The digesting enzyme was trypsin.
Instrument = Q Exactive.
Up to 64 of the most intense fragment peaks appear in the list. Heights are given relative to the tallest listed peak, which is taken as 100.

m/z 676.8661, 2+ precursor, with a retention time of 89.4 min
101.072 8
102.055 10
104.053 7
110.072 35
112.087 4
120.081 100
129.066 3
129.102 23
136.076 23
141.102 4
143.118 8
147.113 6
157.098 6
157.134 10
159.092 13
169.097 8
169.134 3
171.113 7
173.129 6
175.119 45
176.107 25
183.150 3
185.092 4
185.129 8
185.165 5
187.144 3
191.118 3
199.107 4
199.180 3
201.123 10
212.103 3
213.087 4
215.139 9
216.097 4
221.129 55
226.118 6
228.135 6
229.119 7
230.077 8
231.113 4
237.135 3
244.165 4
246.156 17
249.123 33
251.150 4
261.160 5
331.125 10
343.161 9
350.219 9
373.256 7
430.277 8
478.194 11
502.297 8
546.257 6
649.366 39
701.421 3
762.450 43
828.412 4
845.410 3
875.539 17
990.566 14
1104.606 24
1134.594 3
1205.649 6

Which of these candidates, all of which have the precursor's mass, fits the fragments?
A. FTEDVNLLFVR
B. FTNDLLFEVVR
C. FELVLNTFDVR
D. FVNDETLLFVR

FTNDLLFEVVR (B). The matched b and y ions number 4 for A, 11 for B, 2 for C and 2 for D.

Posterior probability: 0.99
Interpreted peaks: 102.055: immonium E; 112.087: immonium R-NH3; 120.081: immonium F; 175.119: y1; 201.123: DL-CO internal; 216.097: TN internal; 221.129: a2; 229.119: DL internal; 230.077: ND internal; 231.113: b2-H2O; 249.123: b2; 261.160: LF internal; 331.125: TND internal; 343.161: NDL internal; 373.256: y3; 478.194: b4; 502.297: y4; 649.366: y5; 762.450: y6; 875.539: y7; 990.566: y8; 1104.606: y9; 1205.649: y10